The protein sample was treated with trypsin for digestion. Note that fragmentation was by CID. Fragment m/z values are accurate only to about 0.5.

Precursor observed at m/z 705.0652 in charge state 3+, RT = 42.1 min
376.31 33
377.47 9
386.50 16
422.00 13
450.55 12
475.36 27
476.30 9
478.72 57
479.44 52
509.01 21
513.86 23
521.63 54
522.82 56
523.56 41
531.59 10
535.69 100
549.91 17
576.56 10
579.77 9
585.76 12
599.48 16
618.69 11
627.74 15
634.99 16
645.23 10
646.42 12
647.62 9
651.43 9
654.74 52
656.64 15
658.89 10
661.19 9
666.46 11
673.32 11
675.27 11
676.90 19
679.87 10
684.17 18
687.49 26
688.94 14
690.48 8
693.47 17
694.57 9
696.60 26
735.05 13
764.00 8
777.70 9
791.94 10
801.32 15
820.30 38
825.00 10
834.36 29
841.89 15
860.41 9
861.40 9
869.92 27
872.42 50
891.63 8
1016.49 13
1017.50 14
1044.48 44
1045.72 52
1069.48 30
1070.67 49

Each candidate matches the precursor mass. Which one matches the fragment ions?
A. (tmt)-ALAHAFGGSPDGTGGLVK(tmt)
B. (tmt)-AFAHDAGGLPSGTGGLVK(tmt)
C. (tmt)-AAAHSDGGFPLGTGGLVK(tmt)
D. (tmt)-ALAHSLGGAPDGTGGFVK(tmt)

(B)

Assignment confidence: 0.99
Ions assigned: [(535.69, "b9++"), (478.72, "b8++"), (522.82, "y9++"), (1044.48, "y9"), (820.30, "b16++"), (376.31, "y1"), (1069.48, "b9"), (475.36, "y2"), (735.05, "b14++"), (645.23, "y4"), (476.30, "y2 iso1"), (377.47, "y1 iso1"), (860.41, "y7 or b17-H2O++")]